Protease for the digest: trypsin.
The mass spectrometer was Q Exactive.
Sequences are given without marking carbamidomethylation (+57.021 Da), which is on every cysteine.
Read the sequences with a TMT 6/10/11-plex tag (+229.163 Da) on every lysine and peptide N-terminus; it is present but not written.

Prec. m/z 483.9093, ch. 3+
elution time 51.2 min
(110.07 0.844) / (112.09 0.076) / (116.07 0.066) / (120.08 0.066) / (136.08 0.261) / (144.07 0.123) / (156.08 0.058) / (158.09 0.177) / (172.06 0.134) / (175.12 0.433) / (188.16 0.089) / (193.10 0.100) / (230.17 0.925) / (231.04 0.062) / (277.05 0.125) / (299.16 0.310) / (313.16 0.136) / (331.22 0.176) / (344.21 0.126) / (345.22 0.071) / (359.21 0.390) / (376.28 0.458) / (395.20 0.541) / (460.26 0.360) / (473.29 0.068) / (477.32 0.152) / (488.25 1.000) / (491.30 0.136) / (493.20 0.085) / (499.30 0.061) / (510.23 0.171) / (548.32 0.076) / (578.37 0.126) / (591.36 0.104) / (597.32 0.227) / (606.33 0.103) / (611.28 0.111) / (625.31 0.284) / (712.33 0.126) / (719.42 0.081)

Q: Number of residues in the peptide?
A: A total of 10 residues.

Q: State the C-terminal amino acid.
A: Arginine, symbol R.

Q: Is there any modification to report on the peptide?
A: Yes (deamidation on N7).

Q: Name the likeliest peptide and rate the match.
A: EEHLTTN(+0.98)GYR
P(correct): 99%

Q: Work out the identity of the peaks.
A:
imm H: 110.07
imm R-NH3: 112.09
imm Y: 136.08
y1-NH3+: 158.09
y1+: 175.12
whole tag: 230.17
b3++: 313.16
a1+: 331.22
b1+: 359.21
y3+: 395.20
a2+: 460.26
b2+: 488.25
y4-NH3+: 493.20
y4+: 510.23
a3+: 597.32
y5+: 611.28
b3+: 625.31
y6+: 712.33

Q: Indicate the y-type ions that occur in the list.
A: y1, y3, y4, y5 and y6.

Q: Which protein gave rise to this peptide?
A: Sortilin (SORT1, Q99523), residues 707 to 716.

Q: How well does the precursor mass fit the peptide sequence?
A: Theory gives m/z 483.9106; the error is then -2.6 ppm.